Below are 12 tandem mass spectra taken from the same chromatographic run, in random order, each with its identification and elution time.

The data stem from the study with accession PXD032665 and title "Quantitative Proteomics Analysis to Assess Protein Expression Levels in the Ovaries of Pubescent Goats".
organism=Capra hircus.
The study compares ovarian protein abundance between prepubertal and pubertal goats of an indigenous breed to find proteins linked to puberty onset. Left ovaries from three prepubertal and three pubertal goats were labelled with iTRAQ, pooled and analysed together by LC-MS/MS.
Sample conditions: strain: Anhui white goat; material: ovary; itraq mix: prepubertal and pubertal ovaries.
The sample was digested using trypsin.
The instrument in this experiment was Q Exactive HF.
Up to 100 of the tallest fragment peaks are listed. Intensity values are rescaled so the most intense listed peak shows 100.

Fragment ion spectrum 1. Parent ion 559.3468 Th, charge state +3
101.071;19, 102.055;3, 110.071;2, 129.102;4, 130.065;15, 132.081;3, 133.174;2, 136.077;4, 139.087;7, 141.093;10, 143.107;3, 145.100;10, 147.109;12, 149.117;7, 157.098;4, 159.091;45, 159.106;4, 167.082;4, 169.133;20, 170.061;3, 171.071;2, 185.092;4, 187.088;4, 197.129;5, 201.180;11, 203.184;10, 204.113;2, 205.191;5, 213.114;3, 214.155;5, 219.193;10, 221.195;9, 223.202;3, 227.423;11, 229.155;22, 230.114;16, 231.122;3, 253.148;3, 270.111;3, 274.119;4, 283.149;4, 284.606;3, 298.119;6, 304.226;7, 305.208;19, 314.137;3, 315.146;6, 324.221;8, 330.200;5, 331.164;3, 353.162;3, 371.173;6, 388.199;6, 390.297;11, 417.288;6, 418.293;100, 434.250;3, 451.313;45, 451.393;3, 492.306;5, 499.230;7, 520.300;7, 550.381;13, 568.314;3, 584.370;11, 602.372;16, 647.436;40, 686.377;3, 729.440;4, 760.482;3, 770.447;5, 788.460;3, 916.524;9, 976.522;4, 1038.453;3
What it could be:
#1 [iTRAQ8plex]-IPSWQIPVK[iTRAQ8plex] (prob. 99%)
Marked peaks: 418.293 = b1; 159.091 = immonium W; 451.313 = y1; 647.436 = y3; 169.133 = int PV-CO; 305.208 = tag ion; 101.071 = immonium Q; 602.372 = b3; 550.381 = y2; 584.370 = b3-H2O; 390.297 = a1; 916.524 = b5; 324.221 = y3 2+; 197.129 = int PV; 770.447 = b4-H2O; 185.092 = int PS; 788.460 = b4
Elution time: 49.2 minutes

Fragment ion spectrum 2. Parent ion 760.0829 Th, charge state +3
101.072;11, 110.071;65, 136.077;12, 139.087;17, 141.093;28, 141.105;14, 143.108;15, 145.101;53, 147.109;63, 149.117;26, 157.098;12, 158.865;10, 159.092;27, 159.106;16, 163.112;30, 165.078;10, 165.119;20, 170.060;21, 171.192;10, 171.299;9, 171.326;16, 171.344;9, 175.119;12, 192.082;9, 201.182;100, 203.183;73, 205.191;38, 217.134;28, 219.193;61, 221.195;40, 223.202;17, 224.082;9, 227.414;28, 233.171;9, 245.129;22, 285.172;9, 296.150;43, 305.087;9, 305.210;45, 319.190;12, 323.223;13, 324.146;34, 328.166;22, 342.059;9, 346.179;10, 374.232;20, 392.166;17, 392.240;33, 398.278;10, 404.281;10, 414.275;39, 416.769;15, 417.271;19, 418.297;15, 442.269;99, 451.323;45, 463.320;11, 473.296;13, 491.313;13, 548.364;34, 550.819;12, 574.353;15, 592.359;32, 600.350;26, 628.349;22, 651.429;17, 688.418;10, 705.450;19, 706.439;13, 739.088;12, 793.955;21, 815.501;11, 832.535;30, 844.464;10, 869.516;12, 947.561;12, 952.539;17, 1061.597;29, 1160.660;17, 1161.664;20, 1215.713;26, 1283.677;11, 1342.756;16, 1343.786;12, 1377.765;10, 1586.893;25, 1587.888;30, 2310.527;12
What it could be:
#1 [iTRAQ8plex]-HWPFM[Oxidation]VVNDAGRPK[iTRAQ8plex] (prob. 99%)
Marked peaks: 442.269 = b1; 110.071 = immonium H; 305.210 = tag ion; 451.323 = y1; 414.275 = a1; 548.364 = y2; 832.535 = y5; 1587.888 = y12-CH4SO isotope; 1061.597 = y7; 159.092 = immonium W; 600.350 = a2; 1586.893 = y12-CH4SO; 628.349 = b2; 1161.664 = y8 isotope; 392.166 = int PFM[Oxidation]; 1160.660 = y8; 416.769 = y5 2+; 947.561 = y6; 815.501 = y5-NH3; 346.179 = int M[Oxidation]VV
Elution time: 38.1 minutes

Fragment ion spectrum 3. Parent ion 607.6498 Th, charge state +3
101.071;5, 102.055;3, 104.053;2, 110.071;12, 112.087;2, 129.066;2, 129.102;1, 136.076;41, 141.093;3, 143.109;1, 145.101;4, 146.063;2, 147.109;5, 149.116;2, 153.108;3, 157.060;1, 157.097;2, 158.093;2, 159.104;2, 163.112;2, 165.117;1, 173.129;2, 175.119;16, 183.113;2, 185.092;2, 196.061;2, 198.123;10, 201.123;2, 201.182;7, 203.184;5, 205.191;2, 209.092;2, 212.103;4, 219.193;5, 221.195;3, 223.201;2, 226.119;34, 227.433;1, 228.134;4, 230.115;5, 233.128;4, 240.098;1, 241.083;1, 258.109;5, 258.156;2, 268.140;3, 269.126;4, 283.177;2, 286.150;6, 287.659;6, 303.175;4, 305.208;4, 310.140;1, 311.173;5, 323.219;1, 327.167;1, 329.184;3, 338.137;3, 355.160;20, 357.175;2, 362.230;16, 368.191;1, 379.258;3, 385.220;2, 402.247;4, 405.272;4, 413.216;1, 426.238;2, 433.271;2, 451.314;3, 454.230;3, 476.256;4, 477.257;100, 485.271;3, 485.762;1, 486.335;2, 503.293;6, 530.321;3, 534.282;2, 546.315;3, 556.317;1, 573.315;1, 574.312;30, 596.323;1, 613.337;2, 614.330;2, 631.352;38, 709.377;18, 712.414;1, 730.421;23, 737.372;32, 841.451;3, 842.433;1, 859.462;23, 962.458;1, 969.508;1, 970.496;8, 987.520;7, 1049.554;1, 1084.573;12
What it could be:
#1 [iTRAQ8plex]-GDPYPQEVGATVQR (prob. 99%)
Marked peaks: 477.257 = b2; 136.076 = immonium Y; 631.352 = y6; 226.119 = int PQ; 737.372 = b4; 574.312 = b3; 730.421 = y7; 859.462 = y8; 355.160 = int PQE; 709.377 = a4; 362.230 = b1; 175.119 = y1; 1084.573 = y10; 198.123 = int PQ-CO; 970.496 = y9-NH3; 987.520 = y9; 286.150 = y2-NH3; 503.293 = y4; 101.071 = immonium Q; 230.115 = int GAT; 311.173 = int TVQ-H2O; 258.109 = int QE; 303.175 = y2; 212.103 = int GAT-H2O; 228.134 = int VQ; 402.247 = y3; 454.230 = int PQEV; 102.055 = immonium E; 841.451 = y8-H2O; 329.184 = int TVQ; 546.315 = a3; 385.220 = y3-NH3; 201.123 = int TV; 129.066 = int GA; 157.097 = int VG; 357.175 = int QEV; 112.087 = immonium R-NH3; 534.282 = y10-NH3 2+; 183.113 = int TV-H2O; 614.330 = y6-NH3; 158.093 = y1-NH3; 613.337 = y6-H2O; 173.129 = int TV-CO; 842.433 = y8-NH3; 129.102 = int VG-CO; 712.414 = y7-H2O; 969.508 = y9-H2O; 240.098 = int QE-H2O; 556.317 = y5-H2O
Elution time: 31.9 minutes

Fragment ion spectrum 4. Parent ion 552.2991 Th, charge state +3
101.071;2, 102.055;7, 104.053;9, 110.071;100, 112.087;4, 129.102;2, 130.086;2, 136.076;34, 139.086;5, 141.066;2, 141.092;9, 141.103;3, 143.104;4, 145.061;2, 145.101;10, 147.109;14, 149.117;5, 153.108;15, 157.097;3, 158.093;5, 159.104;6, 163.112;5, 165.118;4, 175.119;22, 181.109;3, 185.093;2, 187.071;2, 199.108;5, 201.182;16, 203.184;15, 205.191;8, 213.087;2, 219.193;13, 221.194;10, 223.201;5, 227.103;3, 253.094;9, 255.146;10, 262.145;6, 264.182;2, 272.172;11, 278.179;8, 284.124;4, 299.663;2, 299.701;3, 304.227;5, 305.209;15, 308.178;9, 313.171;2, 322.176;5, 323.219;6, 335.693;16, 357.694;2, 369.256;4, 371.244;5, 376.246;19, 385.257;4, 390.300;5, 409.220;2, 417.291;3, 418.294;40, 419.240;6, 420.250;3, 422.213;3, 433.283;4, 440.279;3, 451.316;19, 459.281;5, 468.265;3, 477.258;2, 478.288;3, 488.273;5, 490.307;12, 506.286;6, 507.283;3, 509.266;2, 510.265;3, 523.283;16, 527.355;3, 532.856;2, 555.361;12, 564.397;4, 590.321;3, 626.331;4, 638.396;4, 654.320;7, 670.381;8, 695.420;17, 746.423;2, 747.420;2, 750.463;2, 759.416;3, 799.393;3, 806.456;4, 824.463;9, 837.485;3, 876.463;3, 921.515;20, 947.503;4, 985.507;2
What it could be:
#1 [iTRAQ8plex]-LHDPEGM[Oxidation]GIIPR (prob. 99%)
Marked peaks: 110.071 = immonium H; 418.294 = b1; 175.119 = y1; 921.515 = y9-CH4SO; 695.420 = y7-CH4SO; 335.693 = b3 2+; 555.361 = b2; 272.172 = y2; 255.146 = y2-NH3; 104.053 = immonium M; 824.463 = y8-CH4SO; 278.179 = b2 2+; 670.381 = b3; 102.055 = immonium E; 390.300 = a1; 158.093 = y1-NH3; 284.124 = int PEG; 638.396 = y6-CH4SO; 112.087 = immonium R-NH3; 385.257 = y3; 759.416 = y7; 527.355 = a2; 477.258 = b6 2+; 985.507 = y9
Elution time: 34.4 minutes

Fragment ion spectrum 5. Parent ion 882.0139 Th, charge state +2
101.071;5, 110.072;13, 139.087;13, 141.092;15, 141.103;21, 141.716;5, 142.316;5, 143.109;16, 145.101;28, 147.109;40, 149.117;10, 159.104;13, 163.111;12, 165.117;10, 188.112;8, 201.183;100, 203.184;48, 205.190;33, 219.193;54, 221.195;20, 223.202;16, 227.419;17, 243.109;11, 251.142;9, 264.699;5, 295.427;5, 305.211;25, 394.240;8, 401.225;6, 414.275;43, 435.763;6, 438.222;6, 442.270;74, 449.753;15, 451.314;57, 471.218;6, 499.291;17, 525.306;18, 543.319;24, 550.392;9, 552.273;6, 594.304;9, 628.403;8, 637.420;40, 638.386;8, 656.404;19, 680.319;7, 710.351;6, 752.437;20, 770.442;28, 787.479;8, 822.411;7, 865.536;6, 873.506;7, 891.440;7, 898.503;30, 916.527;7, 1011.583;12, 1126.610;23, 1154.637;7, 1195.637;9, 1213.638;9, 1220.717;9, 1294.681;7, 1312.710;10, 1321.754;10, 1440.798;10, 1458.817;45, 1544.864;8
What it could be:
#1 [iTRAQ8plex]-HTLNQIDSVK[iTRAQ8plex] (prob. 99%)
Marked peaks: 442.270 = b1; 451.314 = y1; 414.275 = a1; 637.420 = y3; 898.503 = b5; 770.442 = b4; 305.211 = tag ion; 543.319 = b2; 1126.610 = b7; 752.437 = y4; 656.404 = b3; 525.306 = b2-H2O; 449.753 = b5 2+; 110.072 = immonium H; 1011.583 = b6; 243.109 = int NQ; 1312.710 = b9; 1321.754 = y9; 1195.637 = b8-H2O; 1220.717 = y8; 1213.638 = b8; 550.392 = y2; 638.386 = b3-H2O; 628.403 = a3; 873.506 = precursor-NH3 2+; 1294.681 = b9-H2O; 471.218 = int NQID; 865.536 = y5; 101.071 = immonium Q
Elution time: 30.1 minutes

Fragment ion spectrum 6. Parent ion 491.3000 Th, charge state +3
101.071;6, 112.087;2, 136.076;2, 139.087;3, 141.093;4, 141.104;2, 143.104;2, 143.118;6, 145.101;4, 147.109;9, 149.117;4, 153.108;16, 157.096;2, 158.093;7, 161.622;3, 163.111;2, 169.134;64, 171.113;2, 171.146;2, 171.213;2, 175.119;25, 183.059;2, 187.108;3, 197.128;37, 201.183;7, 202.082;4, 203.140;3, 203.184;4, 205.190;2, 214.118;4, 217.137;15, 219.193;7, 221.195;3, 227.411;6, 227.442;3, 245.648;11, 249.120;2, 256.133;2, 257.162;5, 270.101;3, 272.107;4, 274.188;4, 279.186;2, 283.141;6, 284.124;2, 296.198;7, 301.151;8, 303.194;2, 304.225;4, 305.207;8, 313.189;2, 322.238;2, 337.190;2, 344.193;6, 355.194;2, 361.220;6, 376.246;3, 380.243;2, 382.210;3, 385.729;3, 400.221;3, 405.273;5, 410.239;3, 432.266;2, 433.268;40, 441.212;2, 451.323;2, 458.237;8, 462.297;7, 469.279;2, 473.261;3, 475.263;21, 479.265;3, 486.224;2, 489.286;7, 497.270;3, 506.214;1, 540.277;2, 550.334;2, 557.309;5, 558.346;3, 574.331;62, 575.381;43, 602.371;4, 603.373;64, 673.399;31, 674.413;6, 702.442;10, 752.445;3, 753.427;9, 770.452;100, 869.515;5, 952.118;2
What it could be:
#1 [iTRAQ8plex]-QGLVPVVNSVR (prob. 99%)
Marked peaks: 770.452 = y7; 169.134 = int VP-CO; 603.373 = b3; 574.331 = y5; 575.381 = a3; 433.268 = b1; 197.128 = int VP; 673.399 = y6; 175.119 = y1; 475.263 = y4; 702.442 = b4; 753.427 = y7-NH3; 301.151 = int VNS; 458.237 = y4-NH3; 462.297 = a2; 296.198 = int VPV; 158.093 = y1-NH3; 283.141 = int VNS-H2O; 143.118 = int GL-CO; 361.220 = y3; 101.071 = immonium Q; 344.193 = y3-NH3; 557.309 = y5-NH3; 257.162 = y2-NH3; 405.273 = a1; 869.515 = y8; 202.082 = int NS; 214.118 = int VN; 274.188 = y2; 385.729 = y7 2+; 473.261 = b2-NH3; 752.445 = y7-H2O; 410.239 = int PVVN; 497.270 = int PVVNS; 187.108 = int SV; 400.221 = int VVNS; 171.113 = int GL; 313.189 = int VVN; 112.087 = immonium R-NH3
Elution time: 40.5 minutes

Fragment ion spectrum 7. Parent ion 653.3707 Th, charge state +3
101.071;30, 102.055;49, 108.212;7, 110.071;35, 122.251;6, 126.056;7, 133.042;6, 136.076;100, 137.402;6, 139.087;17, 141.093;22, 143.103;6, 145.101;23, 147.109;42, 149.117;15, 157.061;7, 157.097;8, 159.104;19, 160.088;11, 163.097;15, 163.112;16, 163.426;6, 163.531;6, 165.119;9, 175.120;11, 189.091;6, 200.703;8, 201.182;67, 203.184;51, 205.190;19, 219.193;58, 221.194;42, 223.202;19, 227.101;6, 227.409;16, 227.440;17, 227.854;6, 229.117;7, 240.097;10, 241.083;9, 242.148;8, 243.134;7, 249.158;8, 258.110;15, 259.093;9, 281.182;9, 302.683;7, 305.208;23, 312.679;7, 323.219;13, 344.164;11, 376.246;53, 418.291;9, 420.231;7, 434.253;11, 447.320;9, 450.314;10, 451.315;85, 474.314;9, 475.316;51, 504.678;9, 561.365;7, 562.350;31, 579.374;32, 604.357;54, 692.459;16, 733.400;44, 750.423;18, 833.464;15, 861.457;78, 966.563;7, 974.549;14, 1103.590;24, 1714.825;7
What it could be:
#1 [iTRAQ8plex]-AVEEQIEYLQK[iTRAQ8plex] (prob. 99%)
Marked peaks: 136.076 = immonium Y; 451.315 = y1; 861.457 = b5; 604.357 = b3; 376.246 = b1; 475.316 = b2; 102.055 = immonium E; 733.400 = b4; 579.374 = y2; 562.350 = y2-NH3; 101.071 = immonium Q; 1103.590 = b7; 305.208 = tag ion; 692.459 = y3; 833.464 = a5; 974.549 = b6; 447.320 = a2; 561.365 = y2-H2O; 966.563 = y5-H2O
Elution time: 43.1 minutes

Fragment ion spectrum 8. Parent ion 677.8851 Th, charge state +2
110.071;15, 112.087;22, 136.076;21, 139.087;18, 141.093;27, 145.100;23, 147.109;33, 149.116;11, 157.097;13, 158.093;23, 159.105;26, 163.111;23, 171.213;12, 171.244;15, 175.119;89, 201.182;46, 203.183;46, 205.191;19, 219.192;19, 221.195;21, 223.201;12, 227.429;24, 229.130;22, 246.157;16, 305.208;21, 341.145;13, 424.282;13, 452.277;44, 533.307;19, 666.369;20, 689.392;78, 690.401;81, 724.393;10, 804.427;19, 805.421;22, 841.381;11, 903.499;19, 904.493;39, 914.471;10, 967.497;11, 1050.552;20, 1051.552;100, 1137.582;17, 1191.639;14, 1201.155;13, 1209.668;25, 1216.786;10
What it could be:
#1 [iTRAQ8plex]-FVDGVSTVAR (prob. 99%)
Marked peaks: 175.119 = y1; 689.392 = y7; 452.277 = b1; 158.093 = y1-NH3; 112.087 = immonium R-NH3; 229.130 = y2-NH3; 666.369 = b3; 903.499 = y9; 804.427 = y8; 533.307 = y5; 246.157 = y2; 424.282 = a1
Elution time: 38.8 minutes

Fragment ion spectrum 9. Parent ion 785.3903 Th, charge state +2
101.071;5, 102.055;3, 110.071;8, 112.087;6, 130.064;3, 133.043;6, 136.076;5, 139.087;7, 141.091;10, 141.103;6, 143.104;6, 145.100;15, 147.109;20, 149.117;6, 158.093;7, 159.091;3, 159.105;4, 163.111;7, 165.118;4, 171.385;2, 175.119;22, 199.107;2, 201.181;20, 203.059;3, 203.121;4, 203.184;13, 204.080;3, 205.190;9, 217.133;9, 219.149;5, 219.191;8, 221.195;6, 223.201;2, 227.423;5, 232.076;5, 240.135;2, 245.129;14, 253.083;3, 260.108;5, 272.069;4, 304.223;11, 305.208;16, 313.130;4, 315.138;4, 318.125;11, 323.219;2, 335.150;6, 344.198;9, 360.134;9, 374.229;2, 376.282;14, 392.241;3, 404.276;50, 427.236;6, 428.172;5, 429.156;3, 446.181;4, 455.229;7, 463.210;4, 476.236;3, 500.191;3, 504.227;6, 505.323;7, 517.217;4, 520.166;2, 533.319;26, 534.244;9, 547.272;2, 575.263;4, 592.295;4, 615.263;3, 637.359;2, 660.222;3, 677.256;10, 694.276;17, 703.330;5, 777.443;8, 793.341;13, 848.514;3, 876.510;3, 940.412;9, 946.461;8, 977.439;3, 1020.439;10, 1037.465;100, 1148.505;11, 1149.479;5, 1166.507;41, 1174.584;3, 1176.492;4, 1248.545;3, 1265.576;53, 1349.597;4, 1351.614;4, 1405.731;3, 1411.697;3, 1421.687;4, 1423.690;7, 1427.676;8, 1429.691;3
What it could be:
#1 [iTRAQ8plex]-VEPFVC[Carbamidomethyl]AQC[Carbamidomethyl]R (prob. 99%)
Marked peaks: 1037.465 = y8; 404.276 = b1; 1166.507 = y9; 533.319 = b2; 175.119 = y1; 694.276 = y5; 376.282 = a1; 245.129 = int PF; 793.341 = y6; 318.125 = y2-NH3; 1148.505 = y9-H2O; 1020.439 = y8-NH3; 677.256 = y5-NH3; 217.133 = int PF-CO; 940.412 = y7; 534.244 = y4; 360.134 = int C[Carbamidomethyl]AQ; 344.198 = int PFV; 777.443 = b4; 158.093 = y1-NH3; 505.323 = a2; 112.087 = immonium R-NH3; 133.043 = immonium C(cam); 504.227 = int PFVC[Carbamidomethyl]; 335.150 = y2; 232.076 = int C[Carbamidomethyl]A; 101.071 = immonium Q; 260.108 = int VC[Carbamidomethyl]; 1149.479 = y9-NH3; 575.263 = int PFVC[Carbamidomethyl]A; 446.181 = y3-NH3; 463.210 = y3; 517.217 = y4-NH3; 848.514 = a5; 102.055 = immonium E; 876.510 = b5; 204.080 = int C[Carbamidomethyl]A-CO; 520.166 = int C[Carbamidomethyl]AQC[Carbamidomethyl]
Elution time: 38.1 minutes

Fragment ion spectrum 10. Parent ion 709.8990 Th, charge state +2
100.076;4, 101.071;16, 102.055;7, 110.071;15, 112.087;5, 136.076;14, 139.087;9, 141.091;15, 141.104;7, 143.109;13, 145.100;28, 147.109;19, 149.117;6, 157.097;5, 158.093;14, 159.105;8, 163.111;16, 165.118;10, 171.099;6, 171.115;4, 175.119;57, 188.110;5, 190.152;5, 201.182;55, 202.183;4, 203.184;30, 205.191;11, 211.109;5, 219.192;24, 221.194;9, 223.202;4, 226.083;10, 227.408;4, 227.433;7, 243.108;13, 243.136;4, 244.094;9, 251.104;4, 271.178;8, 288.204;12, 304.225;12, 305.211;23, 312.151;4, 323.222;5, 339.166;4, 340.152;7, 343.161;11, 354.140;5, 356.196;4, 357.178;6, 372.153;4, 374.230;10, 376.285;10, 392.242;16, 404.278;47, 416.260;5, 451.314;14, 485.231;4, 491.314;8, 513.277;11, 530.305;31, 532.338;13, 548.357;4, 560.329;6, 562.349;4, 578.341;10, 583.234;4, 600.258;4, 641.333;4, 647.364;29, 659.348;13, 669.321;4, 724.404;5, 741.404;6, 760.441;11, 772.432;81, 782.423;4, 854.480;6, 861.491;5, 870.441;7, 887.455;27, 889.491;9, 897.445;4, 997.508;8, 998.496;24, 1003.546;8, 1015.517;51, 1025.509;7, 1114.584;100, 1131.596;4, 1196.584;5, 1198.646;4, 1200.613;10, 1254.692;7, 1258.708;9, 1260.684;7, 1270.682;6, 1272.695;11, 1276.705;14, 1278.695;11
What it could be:
#1 [iTRAQ8plex]-VQDLENQLR (prob. 99%)
Marked peaks: 1114.584 = b7-NH3; 772.432 = y6; 175.119 = y1; 1015.517 = y8; 404.278 = b1; 530.305 = y4; 647.364 = b3; 887.455 = y7; 998.496 = y8-NH3; 305.211 = tag ion; 101.071 = immonium Q; 158.093 = y1-NH3; 532.338 = b2; 659.348 = y5; 243.108 = int NQ; 288.204 = y2; 513.277 = y4-NH3; 760.441 = b4; 376.285 = a1; 244.094 = int QD; 889.491 = b5; 1003.546 = b6; 271.178 = y2-NH3; 997.508 = y8-H2O; 102.055 = immonium E; 870.441 = y7-NH3; 357.178 = int QDL; 112.087 = immonium R-NH3; 354.140 = int ENQ-H2O; 416.260 = y3; 372.153 = int ENQ; 1131.596 = b7; 356.196 = int NQL; 641.333 = y5-H2O; 243.136 = int LE
Elution time: 41.6 minutes

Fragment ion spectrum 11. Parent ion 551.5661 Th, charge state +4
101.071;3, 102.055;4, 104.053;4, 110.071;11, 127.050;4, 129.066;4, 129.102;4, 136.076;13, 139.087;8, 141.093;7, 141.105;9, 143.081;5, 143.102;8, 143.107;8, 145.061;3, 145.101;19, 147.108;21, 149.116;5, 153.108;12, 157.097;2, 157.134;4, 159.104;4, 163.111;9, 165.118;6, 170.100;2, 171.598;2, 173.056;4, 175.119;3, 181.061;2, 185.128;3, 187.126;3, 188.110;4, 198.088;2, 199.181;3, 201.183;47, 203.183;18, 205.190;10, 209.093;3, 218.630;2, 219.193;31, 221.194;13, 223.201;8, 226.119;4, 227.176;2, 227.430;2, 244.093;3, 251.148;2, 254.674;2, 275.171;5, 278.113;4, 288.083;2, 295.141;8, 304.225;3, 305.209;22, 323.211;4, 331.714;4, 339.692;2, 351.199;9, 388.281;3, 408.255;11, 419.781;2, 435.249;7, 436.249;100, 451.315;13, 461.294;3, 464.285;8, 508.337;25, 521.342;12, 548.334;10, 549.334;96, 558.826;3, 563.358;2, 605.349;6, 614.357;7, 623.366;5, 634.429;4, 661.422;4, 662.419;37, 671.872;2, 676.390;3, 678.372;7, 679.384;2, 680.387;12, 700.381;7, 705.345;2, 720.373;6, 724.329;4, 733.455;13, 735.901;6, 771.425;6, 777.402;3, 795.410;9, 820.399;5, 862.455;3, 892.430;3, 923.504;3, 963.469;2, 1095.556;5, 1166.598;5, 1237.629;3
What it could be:
#1 [iTRAQ8plex]-MLLAAGDK[iTRAQ8plex]DGDGK[iTRAQ8plex] (prob. 99%)
Marked peaks: 436.249 = b1; 549.334 = b2; 662.419 = b3; 508.337 = y2; 305.209 = tag ion; 451.315 = y1; 733.455 = b4; 680.387 = y4; 521.342 = a2; 408.255 = a1; 548.334 = int DK[iTRAQ8plex]; 795.410 = y5; 700.381 = y8 2+; 614.357 = y6 2+; 605.349 = y3-H2O; 735.901 = y9 2+; 771.425 = y10 2+; 623.366 = y3; 143.081 = int AA; 173.056 = int GD; 129.066 = int AG; 104.053 = immonium M; 634.429 = a3; 157.134 = int LA-CO; 145.061 = int GD-CO; 185.128 = int LA; 244.093 = int AGD; 199.181 = int LL-CO; 101.071 = int AG-CO; 676.390 = int AGDK[iTRAQ8plex]; 777.402 = y5-H2O; 254.674 = y2 2+; 288.083 = int DGD; 671.872 = y7 2+; 227.176 = int LL
Elution time: 36.3 minutes

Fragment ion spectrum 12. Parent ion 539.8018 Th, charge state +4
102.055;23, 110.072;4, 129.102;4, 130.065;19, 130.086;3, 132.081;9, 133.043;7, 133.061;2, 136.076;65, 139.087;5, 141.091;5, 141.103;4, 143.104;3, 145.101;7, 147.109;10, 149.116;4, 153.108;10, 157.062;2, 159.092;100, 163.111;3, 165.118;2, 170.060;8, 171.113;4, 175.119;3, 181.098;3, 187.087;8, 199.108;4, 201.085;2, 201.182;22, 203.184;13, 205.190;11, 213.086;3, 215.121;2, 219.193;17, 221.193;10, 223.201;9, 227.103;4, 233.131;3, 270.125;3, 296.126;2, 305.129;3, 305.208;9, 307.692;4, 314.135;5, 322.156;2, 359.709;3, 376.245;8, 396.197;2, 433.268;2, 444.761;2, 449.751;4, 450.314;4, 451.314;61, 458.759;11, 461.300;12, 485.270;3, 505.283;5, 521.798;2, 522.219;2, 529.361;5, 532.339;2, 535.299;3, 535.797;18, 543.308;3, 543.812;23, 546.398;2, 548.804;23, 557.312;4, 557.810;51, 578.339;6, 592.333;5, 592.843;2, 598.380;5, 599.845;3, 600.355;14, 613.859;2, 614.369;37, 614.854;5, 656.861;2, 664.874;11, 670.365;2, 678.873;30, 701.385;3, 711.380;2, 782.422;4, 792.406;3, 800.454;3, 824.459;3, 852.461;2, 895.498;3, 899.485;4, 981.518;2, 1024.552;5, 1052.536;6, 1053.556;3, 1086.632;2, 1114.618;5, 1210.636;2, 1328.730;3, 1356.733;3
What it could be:
#1 [iTRAQ8plex]-AEGRPTPTIEWYK[iTRAQ8plex] (prob. 99%)
Marked peaks: 159.092 = immonium W; 136.076 = immonium Y; 451.314 = y1; 557.810 = b8 2+; 614.369 = y2; 678.873 = b10 2+; 548.804 = b8-H2O 2+; 102.055 = immonium E; 458.759 = b6 2+; 305.208 = tag ion; 376.245 = b1; 1024.552 = y5-H2O; 1114.618 = b8; 505.283 = b2; 171.113 = int PT-CO; 199.108 = int PT; 449.751 = b6-H2O 2+; 899.485 = b6-NH3; 307.692 = y2 2+; 1356.733 = b10; 1328.730 = a10; 800.454 = y3; 535.299 = precursor-H2O 4+; 359.709 = b4 2+; 701.385 = b4-NH3; 181.098 = int PT-H2O; 670.365 = b10-NH3 2+; 521.798 = y5 2+; 711.380 = y9-NH3 2+
Elution time: 38.8 minutes